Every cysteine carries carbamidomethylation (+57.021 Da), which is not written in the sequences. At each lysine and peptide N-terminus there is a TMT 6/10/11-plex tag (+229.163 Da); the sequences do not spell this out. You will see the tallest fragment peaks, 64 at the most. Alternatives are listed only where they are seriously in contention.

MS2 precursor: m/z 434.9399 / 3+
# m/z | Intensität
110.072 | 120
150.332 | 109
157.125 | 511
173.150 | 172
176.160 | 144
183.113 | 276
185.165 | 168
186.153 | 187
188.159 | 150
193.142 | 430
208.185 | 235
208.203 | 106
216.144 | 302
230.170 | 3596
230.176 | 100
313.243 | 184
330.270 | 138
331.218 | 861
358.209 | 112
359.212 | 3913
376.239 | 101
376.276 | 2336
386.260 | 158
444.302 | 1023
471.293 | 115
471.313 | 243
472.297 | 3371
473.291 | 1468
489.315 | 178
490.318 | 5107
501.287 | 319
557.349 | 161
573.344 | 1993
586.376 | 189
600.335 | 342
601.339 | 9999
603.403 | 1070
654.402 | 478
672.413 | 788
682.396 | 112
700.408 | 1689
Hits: {"EIEVLNK": "98%"}
Modifications: only the fixed ones
Molecular formula: C53[13C]8H105N11[15N]2O17
Error: +1.4 ppm
Bond coverage: 6 of 6
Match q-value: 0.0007
Species: Homo sapiens
Precursor neutral mass: 1301.798 Da
Explained peaks: 230.170 is intact tag | 331.218 is a1 | 359.212 is b1 | 376.276 is y1 | 444.302 is a2 | 472.297 is b2 | 473.291 is y2-NH3 | 490.318 is y2 | 573.344 is a3 | 586.376 is y3-NH3 | 601.339 is b3 | 603.403 is y3 | 672.413 is a4 | 682.396 is b4-H2O | 700.408 is b4

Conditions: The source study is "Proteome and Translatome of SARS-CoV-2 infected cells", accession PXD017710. The material is from Homo sapiens. Conditions of this sample: run type: fraction series; material: cells; fraction: 3. Protease used: trypsin. Instrument: Q Exactive HF, HCD.